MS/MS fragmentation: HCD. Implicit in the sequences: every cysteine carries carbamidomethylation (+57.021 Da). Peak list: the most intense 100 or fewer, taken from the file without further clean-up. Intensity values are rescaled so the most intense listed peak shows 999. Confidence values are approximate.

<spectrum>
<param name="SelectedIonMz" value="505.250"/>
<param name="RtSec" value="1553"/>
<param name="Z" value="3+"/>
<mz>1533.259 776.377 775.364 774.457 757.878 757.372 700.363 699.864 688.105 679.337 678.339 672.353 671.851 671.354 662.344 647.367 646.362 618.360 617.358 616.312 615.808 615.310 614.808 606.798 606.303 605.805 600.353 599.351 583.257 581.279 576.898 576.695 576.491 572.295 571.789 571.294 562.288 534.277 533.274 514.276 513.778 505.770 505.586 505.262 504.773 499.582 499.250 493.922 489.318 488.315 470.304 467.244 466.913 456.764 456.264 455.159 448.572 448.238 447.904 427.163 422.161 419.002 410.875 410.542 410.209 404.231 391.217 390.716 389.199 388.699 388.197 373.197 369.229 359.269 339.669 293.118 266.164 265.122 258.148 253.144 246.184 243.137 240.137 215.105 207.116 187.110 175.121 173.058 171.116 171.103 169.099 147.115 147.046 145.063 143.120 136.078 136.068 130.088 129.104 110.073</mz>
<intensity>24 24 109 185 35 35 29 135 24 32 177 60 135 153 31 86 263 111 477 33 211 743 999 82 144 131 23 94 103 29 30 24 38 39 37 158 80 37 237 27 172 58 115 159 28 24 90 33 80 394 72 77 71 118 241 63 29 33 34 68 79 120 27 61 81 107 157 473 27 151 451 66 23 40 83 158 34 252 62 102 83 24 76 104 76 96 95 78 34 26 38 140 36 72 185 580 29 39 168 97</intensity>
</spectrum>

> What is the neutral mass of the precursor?
It comes to 1512.728 Da, via (m/z − 1.00728) × 3.

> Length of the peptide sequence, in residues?
Residue count: 13.

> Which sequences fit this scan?
DGLSDDHKIETQR
Estimated confidence: near certain
Close rivals: none found

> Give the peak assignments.
y(1) = 175.121; y(3) = 404.231; y(4) = 533.274; y(5) = 646.362; y(6) = 774.457; y(7)++ = 456.264; y(8)++ = 513.778; y(9)++ = 571.294; y(10)++ = 614.808; y(10)+++ = 410.209; y(11)++ = 671.354; y(11)+++ = 447.904; y(12)++ = 699.864; y(12)+++ = 466.913; b(2) = 173.058; y(9)-H2O++ = 562.288; y(10)-H2O++ = 605.805; y(10)-NH3++ = 606.303; y(11)-H2O++ = 662.344; a(2) = 145.063; a(3) = 258.148; precursor-H2O+++ = 499.250; precursor++ = 757.372; internal SDDH = 455.159; imm H = 110.073; y(10)+++ iso1 = 410.542; y(10)+++ iso2 = 410.875; y(11)+++ iso1 = 448.238; y(11)+++ iso2 = 448.572; y(7)++ iso1 = 456.764; y(12)+++ iso1 = 467.244; precursor-H2O+++ iso1 = 499.582; y(8)++ iso1 = 514.276; y(4) iso1 = 534.277; y(10)++ iso1 = 615.310; y(10)++ iso2 = 615.808; y(10)++ iso3 = 616.312; y(5) iso1 = 647.367; y(11)++ iso1 = 671.851; y(11)++ iso2 = 672.353; y(12)++ iso1 = 700.363; precursor++ iso1 = 757.878